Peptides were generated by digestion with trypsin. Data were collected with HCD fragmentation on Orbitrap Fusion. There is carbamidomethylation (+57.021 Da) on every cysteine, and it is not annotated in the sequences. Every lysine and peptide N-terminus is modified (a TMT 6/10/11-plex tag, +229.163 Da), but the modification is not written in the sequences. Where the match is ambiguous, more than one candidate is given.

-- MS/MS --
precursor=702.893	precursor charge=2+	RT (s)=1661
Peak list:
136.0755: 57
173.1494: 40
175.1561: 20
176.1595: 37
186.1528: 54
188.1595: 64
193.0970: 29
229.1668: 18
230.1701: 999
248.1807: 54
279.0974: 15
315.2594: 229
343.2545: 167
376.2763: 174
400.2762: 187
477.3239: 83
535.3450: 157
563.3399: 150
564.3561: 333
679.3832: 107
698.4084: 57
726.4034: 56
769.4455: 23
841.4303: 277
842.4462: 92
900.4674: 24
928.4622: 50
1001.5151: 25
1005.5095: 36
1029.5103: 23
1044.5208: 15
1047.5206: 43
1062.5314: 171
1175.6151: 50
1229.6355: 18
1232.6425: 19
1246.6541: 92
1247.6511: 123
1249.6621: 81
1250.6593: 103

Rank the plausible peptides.
IGYYDSTK - 99%

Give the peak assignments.
230.17 cleaved tag, 564.36 y3, 841.43 b5, 315.26 a1, 400.28 b2, 376.28 y1, 1062.53 y7, 343.25 b1, 535.35 a3, 563.34 b3, 679.38 y4, 842.45 y5, 477.32 y2, 698.41 a4, 136.08 immonium Y, 726.40 b4, 928.46 b6, 1005.51 y6, 1001.52 a7, 900.47 a6, 1029.51 b7, 279.10 internal YD, 1044.52 y7-H2O

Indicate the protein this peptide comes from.
Gamma-aminobutyric acid type B receptor subunit 1 (Gabbr1, Q9Z0U4), residues 549 to 556.

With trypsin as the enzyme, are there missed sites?
Missed sites: 0.